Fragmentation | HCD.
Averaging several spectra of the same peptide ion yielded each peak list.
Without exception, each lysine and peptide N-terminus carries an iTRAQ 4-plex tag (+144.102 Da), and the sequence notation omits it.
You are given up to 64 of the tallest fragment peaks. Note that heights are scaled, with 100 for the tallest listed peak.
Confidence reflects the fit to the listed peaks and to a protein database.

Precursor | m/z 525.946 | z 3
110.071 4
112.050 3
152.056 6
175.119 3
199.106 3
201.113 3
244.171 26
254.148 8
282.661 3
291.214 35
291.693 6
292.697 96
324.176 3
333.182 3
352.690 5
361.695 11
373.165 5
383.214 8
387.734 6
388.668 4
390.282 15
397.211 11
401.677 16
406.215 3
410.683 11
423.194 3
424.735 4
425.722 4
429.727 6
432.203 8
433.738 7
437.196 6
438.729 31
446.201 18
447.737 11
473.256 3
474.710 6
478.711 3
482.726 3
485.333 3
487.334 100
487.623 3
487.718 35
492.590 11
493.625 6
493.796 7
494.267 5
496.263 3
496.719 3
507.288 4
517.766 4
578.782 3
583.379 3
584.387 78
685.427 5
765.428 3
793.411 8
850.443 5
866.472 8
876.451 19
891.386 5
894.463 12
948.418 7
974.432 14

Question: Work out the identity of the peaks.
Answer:
291.21	y1 +K
390.28	y2 +V
487.33	y3 +P
244.17	y3++
584.39	y4 +P
292.70	y4++
685.43	y5 +T
410.68	b6++
891.39	b7 +A
446.20	b7++
496.72	b8++ +T
507.29	b3-H3PO4
254.15	b3-H3PO4++
282.66	b4-H3PO4++
333.18	b5-H3PO4++
373.17	b5-H2O++
361.70	b6-H3PO4++
401.68	b6-H2O++
793.41	b7-H3PO4
397.21	b7-H3PO4++
437.20	b7-H2O++
894.46	b8-H3PO4
974.43	b8-H2O
447.74	b8-H3PO4++
487.72	b8-H2O++
496.26	b9-H3PO4++
199.11	int. TP
110.07	immonium H

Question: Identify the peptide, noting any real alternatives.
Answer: RHS(ph)GTGATPPVK
Estimated confidence: 98%
Next best: none found

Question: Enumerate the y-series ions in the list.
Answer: y1, y2, y3, y4 and y5.

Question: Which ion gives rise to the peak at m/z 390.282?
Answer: That's y2 at m/z 390.282, in other words the last 2 residues (VK), charge 1+.

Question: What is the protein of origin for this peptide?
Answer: Paired amphipathic helix protein Sin3a (Sin3a, Q60520), residues 429 to 440.